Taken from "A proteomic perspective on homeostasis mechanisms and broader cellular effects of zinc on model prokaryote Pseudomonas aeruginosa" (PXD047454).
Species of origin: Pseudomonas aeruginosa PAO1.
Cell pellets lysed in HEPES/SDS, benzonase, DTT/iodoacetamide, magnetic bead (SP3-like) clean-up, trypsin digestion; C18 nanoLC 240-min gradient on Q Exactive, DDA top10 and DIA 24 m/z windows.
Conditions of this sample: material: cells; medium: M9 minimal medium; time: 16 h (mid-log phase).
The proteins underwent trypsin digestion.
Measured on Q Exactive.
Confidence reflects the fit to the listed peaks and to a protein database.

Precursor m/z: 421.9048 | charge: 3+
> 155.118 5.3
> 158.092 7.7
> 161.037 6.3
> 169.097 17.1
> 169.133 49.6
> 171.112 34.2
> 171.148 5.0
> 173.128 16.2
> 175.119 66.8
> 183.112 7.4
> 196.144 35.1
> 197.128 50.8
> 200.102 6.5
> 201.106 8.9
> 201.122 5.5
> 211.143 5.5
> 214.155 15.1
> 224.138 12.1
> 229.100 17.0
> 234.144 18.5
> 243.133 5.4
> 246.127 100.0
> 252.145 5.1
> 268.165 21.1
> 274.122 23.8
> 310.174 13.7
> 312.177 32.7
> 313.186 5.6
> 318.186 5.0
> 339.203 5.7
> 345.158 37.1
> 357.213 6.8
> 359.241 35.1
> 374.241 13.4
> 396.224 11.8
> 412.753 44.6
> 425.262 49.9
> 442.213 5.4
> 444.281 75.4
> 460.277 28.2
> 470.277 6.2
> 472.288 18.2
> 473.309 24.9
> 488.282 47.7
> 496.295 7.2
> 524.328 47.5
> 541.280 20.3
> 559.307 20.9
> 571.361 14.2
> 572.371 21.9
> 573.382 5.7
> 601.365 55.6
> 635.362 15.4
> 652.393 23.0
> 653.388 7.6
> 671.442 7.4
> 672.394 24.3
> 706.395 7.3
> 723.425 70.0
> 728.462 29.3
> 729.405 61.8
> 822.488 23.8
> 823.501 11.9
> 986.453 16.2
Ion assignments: 158.092 = y1-NH3, 175.119 = y1, 246.127 = a2, 268.165 = internal APV, 274.122 = b2, 312.177 = y2, 318.186 = y5-NH3++, 339.203 = internal APVA, 345.158 = b3, 396.224 = internal PVAQ, 425.262 = y3, 442.213 = b4, 460.277 = y8++, 524.328 = y4, 541.280 = b5, 635.362 = y5-NH3, 652.393 = y5, 706.395 = y6-NH3, 723.425 = y6, 822.488 = y7
Likeliest peptide: C[Carbamidomethyl]LAPVAQVLHR - 99%
Calculated monoisotopic mass: 1262.6918 Da; Precursor neutral mass: 1262.693 Da; Cleavage: one end was not made by the enzyme; Stretches of unproven order: C1-L2